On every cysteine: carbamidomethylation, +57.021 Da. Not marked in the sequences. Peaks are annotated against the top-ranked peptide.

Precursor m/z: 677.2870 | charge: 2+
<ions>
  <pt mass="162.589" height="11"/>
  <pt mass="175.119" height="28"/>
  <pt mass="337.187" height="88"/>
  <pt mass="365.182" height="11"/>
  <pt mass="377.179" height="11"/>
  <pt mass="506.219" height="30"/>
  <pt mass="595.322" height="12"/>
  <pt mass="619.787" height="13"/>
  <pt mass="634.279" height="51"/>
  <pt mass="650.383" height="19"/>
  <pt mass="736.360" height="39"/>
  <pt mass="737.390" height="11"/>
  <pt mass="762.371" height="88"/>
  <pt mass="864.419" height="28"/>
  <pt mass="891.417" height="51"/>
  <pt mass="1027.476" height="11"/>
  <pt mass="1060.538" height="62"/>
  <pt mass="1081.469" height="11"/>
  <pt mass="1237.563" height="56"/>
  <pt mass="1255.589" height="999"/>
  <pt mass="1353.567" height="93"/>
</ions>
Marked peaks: 175.119 y1, 365.182 b4-H3PO4, 377.179 y3, 506.219 y4, 634.279 y5, 762.371 y6, 891.417 y7, 1081.469 b10-H3PO4, 1353.567 precursor
Peptide candidates:
1. (pyro)-QAS(ph)IEKQESDR: 0.99
Modifications: cyclisation to pyroglutamate on the N-terminus and phosphorylation on S3; Elemental formula: C51H85N16O25P; Mass error: -1.1 ppm; Matched intensity: 22%; Bond coverage: 6 of 10; From protein: LOW QUALITY PROTEIN: microtubule-associated protein 1A-like (LOC113106275, A0A6P6PRR7); Observed mass: 1352.559 Da

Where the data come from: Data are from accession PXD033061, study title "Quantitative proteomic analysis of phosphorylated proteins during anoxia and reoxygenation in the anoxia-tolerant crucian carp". Sample species: Carassius carassius. The proteins had been digested by trypsin. Data were collected on Q Exactive.